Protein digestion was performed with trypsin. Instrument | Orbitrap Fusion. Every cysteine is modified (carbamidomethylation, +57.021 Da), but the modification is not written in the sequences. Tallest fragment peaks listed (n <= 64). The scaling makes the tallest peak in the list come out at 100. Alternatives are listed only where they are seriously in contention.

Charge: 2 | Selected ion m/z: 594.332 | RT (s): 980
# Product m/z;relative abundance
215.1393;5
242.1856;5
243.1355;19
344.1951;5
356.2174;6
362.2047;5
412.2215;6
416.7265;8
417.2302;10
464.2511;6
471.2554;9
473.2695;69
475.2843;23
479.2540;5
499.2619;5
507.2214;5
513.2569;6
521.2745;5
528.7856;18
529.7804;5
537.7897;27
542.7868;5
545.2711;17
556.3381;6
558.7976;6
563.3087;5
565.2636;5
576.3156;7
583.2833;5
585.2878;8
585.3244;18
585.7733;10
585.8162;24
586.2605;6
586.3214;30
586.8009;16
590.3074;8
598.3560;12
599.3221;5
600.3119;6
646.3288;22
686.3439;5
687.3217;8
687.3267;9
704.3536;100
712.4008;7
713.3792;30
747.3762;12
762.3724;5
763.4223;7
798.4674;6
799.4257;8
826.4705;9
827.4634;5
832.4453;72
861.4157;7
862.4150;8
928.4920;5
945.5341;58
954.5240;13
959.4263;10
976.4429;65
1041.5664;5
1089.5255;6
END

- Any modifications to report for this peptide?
  No, nothing to report.

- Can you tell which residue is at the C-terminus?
  K, lysine.

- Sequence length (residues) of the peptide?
  The peptide has 10 residues.

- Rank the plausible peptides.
    LELKNDIQSK (0.99)

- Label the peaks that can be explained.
  704.3536: y6; 832.4453: y7; 473.2695: y8^2; 945.5341: y8; 586.3214: precursor-NH3^2 M+1; 713.3792: b6; 537.7897: y9^2; 585.8162: precursor-NH3^2; 475.2843: y4; 243.1355: b2; 585.3244: precursor-H2O^2; 528.7856: y9-H2O^2; 954.5240: b8; 598.3560: b5; 826.4705: b7; 471.2554: int. LKND; 687.3267: y6-NH3; 416.7265: y7^2; 590.3074: y5; 798.4674: a7; 356.2174: b3; 215.1393: a2; 242.1856: int. LK; 1041.5664: b9; 686.3439: y6-H2O; 521.2745: b9^2; 362.2047: y3; 344.1951: y3-H2O; 928.4920: y8-NH3
Looks chimeric with: VLDNTFSAGHK, charge 2, m/z 594.80; its peaks: 499.2619: y5; 646.3288: y6; 747.3762: y7; 861.4157: y8; 976.4429: y9; 1089.5255: y10